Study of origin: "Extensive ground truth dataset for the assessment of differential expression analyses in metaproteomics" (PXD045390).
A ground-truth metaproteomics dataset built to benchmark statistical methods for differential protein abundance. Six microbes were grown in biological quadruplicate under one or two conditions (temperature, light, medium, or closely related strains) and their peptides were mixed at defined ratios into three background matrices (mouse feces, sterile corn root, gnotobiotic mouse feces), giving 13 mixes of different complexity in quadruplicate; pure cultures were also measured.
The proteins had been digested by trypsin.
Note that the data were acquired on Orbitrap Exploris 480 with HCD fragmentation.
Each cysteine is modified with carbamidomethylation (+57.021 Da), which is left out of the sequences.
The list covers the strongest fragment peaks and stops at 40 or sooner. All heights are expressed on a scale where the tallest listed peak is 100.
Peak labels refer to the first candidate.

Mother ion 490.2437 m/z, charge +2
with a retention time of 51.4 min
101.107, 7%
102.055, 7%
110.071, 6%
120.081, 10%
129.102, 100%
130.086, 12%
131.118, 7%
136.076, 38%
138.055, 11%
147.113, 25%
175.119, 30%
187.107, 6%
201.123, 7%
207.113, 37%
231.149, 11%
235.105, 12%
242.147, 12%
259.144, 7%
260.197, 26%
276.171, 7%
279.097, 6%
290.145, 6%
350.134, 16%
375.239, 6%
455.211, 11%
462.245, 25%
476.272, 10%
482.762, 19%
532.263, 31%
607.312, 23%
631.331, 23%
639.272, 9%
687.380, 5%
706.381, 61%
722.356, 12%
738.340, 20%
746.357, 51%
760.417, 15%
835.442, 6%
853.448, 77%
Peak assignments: y1+ +R 175.12, y2+ +D 290.15, y5+ +AYD 639.27, y6+ +V 738.34, b2+ +LQ 242.15, imm Y 136.08
Sequences that fit:
1. LQVAYDDR, probability 90%
Chemical formula: C42H66N12O15
Monoisotopic mass: 978.4771 Da
Precursor error: -4.3 ppm
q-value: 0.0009
Neutral mass: 978.473 Da